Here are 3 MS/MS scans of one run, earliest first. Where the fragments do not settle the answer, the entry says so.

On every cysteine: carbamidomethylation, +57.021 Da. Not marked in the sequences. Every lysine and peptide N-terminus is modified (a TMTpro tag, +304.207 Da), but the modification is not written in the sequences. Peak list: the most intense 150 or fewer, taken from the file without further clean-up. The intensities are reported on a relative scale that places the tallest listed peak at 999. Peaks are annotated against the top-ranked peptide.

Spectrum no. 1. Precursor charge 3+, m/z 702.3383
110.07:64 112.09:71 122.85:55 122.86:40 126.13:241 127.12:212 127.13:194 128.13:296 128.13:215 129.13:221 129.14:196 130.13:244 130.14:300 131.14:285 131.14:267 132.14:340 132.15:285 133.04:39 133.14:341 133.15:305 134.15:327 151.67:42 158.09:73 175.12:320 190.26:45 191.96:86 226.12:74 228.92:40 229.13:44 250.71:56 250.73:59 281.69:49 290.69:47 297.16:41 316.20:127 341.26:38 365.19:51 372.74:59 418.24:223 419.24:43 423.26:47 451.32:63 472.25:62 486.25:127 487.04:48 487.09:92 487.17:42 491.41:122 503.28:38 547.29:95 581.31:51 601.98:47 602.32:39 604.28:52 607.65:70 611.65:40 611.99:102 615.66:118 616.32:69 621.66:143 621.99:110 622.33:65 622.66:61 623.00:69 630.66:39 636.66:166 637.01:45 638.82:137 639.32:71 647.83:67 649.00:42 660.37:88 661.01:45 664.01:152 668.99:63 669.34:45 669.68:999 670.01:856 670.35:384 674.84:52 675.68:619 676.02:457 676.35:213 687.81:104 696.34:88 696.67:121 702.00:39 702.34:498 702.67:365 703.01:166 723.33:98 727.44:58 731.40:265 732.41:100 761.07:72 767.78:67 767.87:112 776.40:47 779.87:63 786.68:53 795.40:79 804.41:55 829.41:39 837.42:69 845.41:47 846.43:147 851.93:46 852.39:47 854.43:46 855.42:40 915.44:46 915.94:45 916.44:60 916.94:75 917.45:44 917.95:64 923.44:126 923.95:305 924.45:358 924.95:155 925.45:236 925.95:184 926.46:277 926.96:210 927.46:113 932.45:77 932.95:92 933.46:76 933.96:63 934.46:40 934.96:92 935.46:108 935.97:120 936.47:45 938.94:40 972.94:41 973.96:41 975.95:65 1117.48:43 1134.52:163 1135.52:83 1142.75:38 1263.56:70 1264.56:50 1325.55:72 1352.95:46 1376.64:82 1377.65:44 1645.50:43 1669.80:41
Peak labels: 175.12 = y(1)+, 418.24 = y(4)+, 547.29 = y(5)+, 660.37 = y(6)+, 731.40 = y(7)+, 846.43 = y(8)+, 1134.52 = y(10)+, 1263.56 = y(11)+, 1376.64 = y(12)+, 281.69 = b(2)++, 365.19 = b(3)++, 486.25 = b(5)++, 687.81 = b(8)++, 723.33 = b(9)++, 779.87 = b(10)++, 158.09 = y(1)-NH3+, 229.13 = y(2)-NH3+, 829.41 = y(8)-NH3+, 316.20 = b(3)-H3PO4++, 372.74 = b(4)-H3PO4++, 581.31 = b(7)-H3PO4++, 638.82 = b(8)-H3PO4++, 795.40 = b(11)-H3PO4++, 669.68 = precursor-H3PO4+++, 696.34 = precursor-H2O+++, 702.34 = precursor+++, 112.09 = imm(R-NH3), 133.04 = imm(C(cam)), 126.13 = reporter ion, 127.12 = reporter ion, 127.13 = reporter ion, 128.13 = reporter ion, 128.13 = reporter ion, 129.13 = reporter ion, 129.14 = reporter ion, 130.13 = reporter ion, 130.14 = reporter ion, 131.14 = reporter ion, 131.14 = reporter ion, 132.14 = reporter ion, 132.15 = reporter ion, 133.14 = reporter ion, 133.15 = reporter ion, 134.15 = reporter ion, 419.24 = y(4)+ 13C, 639.32 = b(8)-H3PO4++ 13C, 670.01 = precursor-H3PO4+++ 13C, 670.35 = precursor-H3PO4+++ 13C2, 696.67 = precursor-H2O+++ 13C, 702.67 = precursor+++ 13C, 703.01 = precursor+++ 13C2, 732.41 = y(7)+ 13C, 1135.52 = y(10)+ 13C, 1264.56 = y(11)+ 13C, 1377.65 = y(12)+ 13C
Shortlist:
1. TRS(+79.97)LECQDALETAAR (prob. 90%)
2. T(+79.97)RSLECQDALETAAR (prob. 5%)
Localization is not certain.
PTMs: phosphorylation on S3
Matched intensity: 56%
Cleavages seen: 10 of 14
Neutral mass: 2103.993 Da

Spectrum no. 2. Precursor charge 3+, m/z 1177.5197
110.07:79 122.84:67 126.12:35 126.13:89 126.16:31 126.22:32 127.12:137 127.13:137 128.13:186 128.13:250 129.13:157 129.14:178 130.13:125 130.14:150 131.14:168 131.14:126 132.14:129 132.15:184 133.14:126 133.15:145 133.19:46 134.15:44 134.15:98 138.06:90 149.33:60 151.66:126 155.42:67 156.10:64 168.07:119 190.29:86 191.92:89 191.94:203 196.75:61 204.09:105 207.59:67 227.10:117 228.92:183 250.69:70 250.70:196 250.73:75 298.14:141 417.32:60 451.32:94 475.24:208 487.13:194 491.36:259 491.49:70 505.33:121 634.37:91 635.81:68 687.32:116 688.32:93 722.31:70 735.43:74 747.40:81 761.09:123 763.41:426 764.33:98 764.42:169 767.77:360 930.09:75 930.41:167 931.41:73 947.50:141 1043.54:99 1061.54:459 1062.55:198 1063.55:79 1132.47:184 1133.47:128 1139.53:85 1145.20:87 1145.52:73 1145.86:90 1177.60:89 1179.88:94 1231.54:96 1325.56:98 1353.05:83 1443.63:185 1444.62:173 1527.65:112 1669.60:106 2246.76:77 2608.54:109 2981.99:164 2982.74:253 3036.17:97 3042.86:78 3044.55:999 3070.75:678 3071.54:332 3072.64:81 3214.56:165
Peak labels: 475.24 = y(3)+, 687.32 = y(5)+, 930.41 = y(7)+, 1132.47 = y(9)+, 1231.54 = y(10)+, 1443.63 = y(12)+, 722.31 = y(12)++, 505.33 = b(2)+, 634.37 = b(3)+, 763.41 = b(4)+, 947.50 = b(6)+, 1061.54 = b(7)+, 1527.65 = y(13)-NH3+, 764.33 = y(13)-NH3++, 1043.54 = b(7)-H2O+, 298.14 = int PEA, 110.07 = imm(H), 126.12 = reporter ion, 126.13 = reporter ion, 127.12 = reporter ion, 127.13 = reporter ion, 128.13 = reporter ion, 128.13 = reporter ion, 129.13 = reporter ion, 129.14 = reporter ion, 130.13 = reporter ion, 130.14 = reporter ion, 131.14 = reporter ion, 131.14 = reporter ion, 132.14 = reporter ion, 132.15 = reporter ion, 133.14 = reporter ion, 133.15 = reporter ion, 134.15 = reporter ion, 134.15 = reporter ion, 764.42 = b(4)+ 13C, 931.41 = y(7)+ 13C, 1062.55 = b(7)+ 13C, 1063.55 = b(7)+ 13C2, 1133.47 = y(9)+ 13C
Shortlist:
1. TVEEPSNPEAS(+79.97)SSTSVTPDVSDNEPDHYR (prob. 20%)
2. TVEEPSNPEASS(+79.97)STSVTPDVSDNEPDHYR (prob. 15%)
3. TVEEPSNPEASSSTSVT(+79.97)PDVSDNEPDHYR (prob. 15%)
4. TVEEPSNPEASSS(+79.97)TSVTPDVSDNEPDHYR (prob. 15%)
Localization is not certain.
Neutral mass: 3529.537 Da

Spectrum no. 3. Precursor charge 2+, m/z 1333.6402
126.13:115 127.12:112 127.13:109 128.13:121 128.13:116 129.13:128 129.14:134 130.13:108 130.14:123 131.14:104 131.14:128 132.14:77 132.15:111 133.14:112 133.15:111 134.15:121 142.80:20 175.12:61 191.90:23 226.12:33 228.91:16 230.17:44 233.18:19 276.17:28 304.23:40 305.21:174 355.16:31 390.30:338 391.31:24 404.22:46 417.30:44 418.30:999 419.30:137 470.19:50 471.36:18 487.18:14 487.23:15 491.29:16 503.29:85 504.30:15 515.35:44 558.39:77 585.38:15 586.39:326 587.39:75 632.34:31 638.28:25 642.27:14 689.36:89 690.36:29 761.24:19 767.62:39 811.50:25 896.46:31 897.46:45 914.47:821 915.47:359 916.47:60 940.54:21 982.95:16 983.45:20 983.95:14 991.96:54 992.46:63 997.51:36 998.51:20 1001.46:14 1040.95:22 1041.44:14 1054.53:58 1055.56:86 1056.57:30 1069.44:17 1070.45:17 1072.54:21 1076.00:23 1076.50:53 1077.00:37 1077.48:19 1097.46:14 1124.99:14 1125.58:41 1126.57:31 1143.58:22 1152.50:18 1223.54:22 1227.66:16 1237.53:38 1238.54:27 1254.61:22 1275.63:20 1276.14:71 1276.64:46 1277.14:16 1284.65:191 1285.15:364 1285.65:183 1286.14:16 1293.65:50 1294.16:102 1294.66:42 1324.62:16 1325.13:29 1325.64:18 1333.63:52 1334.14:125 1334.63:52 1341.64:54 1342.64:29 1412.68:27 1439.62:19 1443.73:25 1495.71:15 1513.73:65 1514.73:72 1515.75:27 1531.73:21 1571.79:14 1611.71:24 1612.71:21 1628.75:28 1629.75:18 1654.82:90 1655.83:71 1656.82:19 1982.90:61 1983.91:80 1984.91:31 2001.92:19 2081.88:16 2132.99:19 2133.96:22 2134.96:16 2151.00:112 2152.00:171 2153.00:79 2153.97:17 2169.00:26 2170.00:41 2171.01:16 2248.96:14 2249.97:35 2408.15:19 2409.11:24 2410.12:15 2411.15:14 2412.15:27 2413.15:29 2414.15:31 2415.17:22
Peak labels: 175.12 = y(1)+, 276.17 = y(2)+, 404.22 = y(3)+, 503.29 = y(4)+, 632.34 = y(5)+, 689.36 = y(6)+, 914.47 = y(8)+, 1152.50 = y(10)+, 1223.54 = y(11)+, 1439.62 = y(13)+, 1611.71 = y(15)+, 1040.95 = y(19)++, 2248.96 = y(21)+, 1124.99 = y(21)++, 418.30 = b(1)+, 515.35 = b(2)+, 586.39 = b(3)+, 811.50 = b(5)+, 940.54 = b(6)+, 1055.56 = b(7)+, 1227.66 = b(9)+, 1443.73 = b(11)+, 1571.79 = b(13)+, 896.46 = y(8)-H2O+, 997.51 = y(9)-H3PO4+, 1077.48 = y(9)-H2O+, 1054.53 = y(10)-H3PO4+, 1254.61 = y(12)-H3PO4+, 1341.64 = y(13)-H3PO4+, 1412.68 = y(14)-H3PO4+, 1513.73 = y(15)-H3PO4+, 1628.75 = y(16)-H3PO4+, 1982.90 = y(19)-H3PO4+, 991.96 = y(19)-H3PO4++, 2151.00 = y(21)-H3PO4+, 1076.00 = y(21)-H3PO4++, 1654.82 = b(14)-H3PO4+, 390.30 = a(1)+, 558.39 = a(3)+, 1284.65 = precursor-H3PO4++, 1324.62 = precursor-H2O++, 1325.13 = precursor-NH3++, 1333.63 = precursor++, 226.12 = int PQ, 355.16 = int PQE, 470.19 = int PQED, 638.28 = int PAPQED, 642.27 = int PQEDTA, 305.21 = cleaved tag, 126.13 = reporter ion, 127.12 = reporter ion, 127.13 = reporter ion, 128.13 = reporter ion, 128.13 = reporter ion, 129.13 = reporter ion, 129.14 = reporter ion, 130.13 = reporter ion, 130.14 = reporter ion, 131.14 = reporter ion, 131.14 = reporter ion, 132.14 = reporter ion, 132.15 = reporter ion, 133.14 = reporter ion, 133.15 = reporter ion, 134.15 = reporter ion, 391.31 = a(1)+ 13C, 419.30 = b(1)+ 13C, 504.30 = y(4)+ 13C, 587.39 = b(3)+ 13C, 690.36 = y(6)+ 13C, 915.47 = y(8)+ 13C, 916.47 = y(8)+ 13C2, 992.46 = y(19)-H3PO4++ 13C, 998.51 = y(9)-H3PO4+ 13C, 1056.57 = b(7)+ 13C, 1076.50 = y(21)-H3PO4++ 13C, 1077.00 = y(21)-H3PO4++ 13C2, 1285.15 = precursor-H3PO4++ 13C, 1285.65 = precursor-H3PO4++ 13C2, 1286.14 = precursor-H3PO4++ 13C3, 1325.64 = precursor-NH3++ 13C, 1334.14 = precursor++ 13C, 1334.63 = precursor++ 13C2, 1342.64 = y(13)-H3PO4+ 13C, 1514.73 = y(15)-H3PO4+ 13C, 1612.71 = y(15)+ 13C, 1629.75 = y(16)-H3PO4+ 13C, 1655.83 = b(14)-H3PO4+ 13C, 1656.82 = b(14)-H3PO4+ 13C2, 1983.91 = y(19)-H3PO4+ 13C, 1984.91 = y(19)-H3PO4+ 13C2, 2152.00 = y(21)-H3PO4+ 13C, 2153.00 = y(21)-H3PO4+ 13C2, 2249.97 = y(21)+ 13C
Shortlist:
1. LPAPQEDTASEAGT(+79.97)PQGEVQTR (prob. 99%)
PTMs: phosphorylation on T14
Matched intensity: 85%
Cleavages seen: 17 of 21
Neutral mass: 2665.266 Da

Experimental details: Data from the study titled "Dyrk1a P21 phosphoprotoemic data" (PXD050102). The sample was sourced from Mus musculus. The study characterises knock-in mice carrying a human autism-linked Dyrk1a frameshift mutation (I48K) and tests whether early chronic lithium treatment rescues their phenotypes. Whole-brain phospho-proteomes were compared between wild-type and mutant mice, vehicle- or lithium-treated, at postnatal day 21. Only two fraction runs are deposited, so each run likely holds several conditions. Recorded for this sample: material: whole brain; time: postnatal day 21; extract: phosphopeptide immunoaffinity enrichment. Proteins were cut into peptides with trypsin. Spectra were recorded on Orbitrap Fusion using HCD fragmentation.